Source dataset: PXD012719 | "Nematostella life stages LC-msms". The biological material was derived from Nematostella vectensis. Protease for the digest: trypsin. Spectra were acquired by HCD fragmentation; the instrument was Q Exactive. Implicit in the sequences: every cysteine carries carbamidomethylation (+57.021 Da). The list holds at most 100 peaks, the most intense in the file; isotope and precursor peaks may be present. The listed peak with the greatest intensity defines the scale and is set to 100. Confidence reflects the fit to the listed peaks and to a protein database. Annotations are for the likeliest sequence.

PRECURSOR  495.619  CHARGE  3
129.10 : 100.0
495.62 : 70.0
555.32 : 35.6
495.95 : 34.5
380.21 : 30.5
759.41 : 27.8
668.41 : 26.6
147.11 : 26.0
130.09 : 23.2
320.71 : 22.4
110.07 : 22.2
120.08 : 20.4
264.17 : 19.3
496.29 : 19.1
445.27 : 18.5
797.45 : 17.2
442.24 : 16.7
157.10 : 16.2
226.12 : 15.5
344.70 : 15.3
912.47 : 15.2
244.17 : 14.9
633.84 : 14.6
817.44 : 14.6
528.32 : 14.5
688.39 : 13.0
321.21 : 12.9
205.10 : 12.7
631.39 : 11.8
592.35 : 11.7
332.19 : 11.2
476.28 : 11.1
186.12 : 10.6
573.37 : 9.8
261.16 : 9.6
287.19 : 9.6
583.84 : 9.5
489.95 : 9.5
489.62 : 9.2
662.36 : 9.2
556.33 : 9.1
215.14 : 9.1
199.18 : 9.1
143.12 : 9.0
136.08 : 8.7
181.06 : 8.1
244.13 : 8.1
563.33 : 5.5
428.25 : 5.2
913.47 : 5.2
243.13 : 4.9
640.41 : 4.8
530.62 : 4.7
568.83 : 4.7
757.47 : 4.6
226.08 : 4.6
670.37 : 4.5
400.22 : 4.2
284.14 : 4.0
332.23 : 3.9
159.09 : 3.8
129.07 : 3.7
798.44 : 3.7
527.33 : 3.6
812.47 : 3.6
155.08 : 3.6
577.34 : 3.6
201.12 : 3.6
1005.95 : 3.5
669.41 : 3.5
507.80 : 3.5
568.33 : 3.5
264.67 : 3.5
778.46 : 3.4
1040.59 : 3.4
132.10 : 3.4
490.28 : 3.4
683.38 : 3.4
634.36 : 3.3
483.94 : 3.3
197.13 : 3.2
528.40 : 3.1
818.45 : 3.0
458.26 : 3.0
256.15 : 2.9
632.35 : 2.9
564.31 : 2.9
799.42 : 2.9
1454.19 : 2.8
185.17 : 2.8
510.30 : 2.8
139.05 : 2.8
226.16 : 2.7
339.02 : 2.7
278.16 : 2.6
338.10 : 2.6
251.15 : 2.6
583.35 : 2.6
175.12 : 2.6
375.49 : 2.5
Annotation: y1-H2O+ at 129.10, prec+++ at 495.62, b5+ at 555.32, prec+++ isotope at 495.95, b6+ at 668.41, y1+ at 147.11, y1-NH3+ at 130.09, y4+ at 445.27, b7+ at 797.45, b4+ at 442.24, y6++ at 344.70, b8+ at 912.47, y7+ at 817.44, y6+ at 688.39, y3+ at 332.19, y5+ at 573.37, y2+ at 261.16, y5++ at 287.19, prec-NH3+++ at 489.95, prec-H2O+++ at 489.62, b5+ isotope at 556.33, a2+ at 143.12, y2-NH3+ at 244.13, y4-NH3+ at 428.25, b8+ isotope at 913.47, a6+ at 640.41, b10-NH3++ at 568.83, y7-H2O++ at 400.22, a5+ at 527.33, b10++ at 577.34, b6+ isotope at 669.41, b10-H2O++ at 568.33, b9+ at 1040.59, prec-NH3+++ isotope at 490.28, y7-H2O+ at 799.42, b5++ at 278.16
Candidates, best first:
- GLRDLLEDKLANK | 99%
Calculated monoisotopic mass: 1483.8358 Da
Explained intensity: 53%
Cleavages seen: 9 of 12
Precursor neutral mass: 1483.835 Da